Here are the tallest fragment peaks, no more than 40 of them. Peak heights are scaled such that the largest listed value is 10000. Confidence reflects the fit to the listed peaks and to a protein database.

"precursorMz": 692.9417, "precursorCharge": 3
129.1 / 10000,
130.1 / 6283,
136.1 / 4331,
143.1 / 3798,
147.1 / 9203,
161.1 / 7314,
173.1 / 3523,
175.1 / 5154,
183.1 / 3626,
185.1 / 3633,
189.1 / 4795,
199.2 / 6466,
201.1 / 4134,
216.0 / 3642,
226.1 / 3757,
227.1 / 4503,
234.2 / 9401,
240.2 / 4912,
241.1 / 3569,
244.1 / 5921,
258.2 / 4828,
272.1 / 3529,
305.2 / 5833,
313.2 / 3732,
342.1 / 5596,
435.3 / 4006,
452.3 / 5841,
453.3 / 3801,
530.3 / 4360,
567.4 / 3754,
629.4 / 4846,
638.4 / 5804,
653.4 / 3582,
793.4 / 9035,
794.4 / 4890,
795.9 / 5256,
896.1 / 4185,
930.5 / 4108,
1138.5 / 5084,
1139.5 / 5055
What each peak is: {"y1-18": 129.1, "y1": 147.1, "a2": 161.1, "b2": 189.1, "y2": 234.2, "y3": 305.2, "y4": 452.3, "y5": 567.4, "y11^2": 638.4, "y7": 793.4, "y7 13C": 794.4, "y10": 1138.5}
Hits:
1) TSSMS[Phospho]EVHTDEPEDFASK | 45%
2) TSS[Phospho]MSEVHTDEPEDFASK | 40%
3) TSSMSEVHT[Phospho]DEPEDFASK | 10%
Positional isomers that this scan does not fully resolve.
Protein: Sodium/calcium exchanger 3 (Slc8a3, S4R2P9)
Position in protein: 380-397
Organism: Mus musculus
Observed mass: 2075.803 Da

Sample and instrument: The sample derives from Mus musculus. Acquisition instrument: Orbitrap Fusion Lumos. Expect fragment mass errors of up to 0.5 m/z.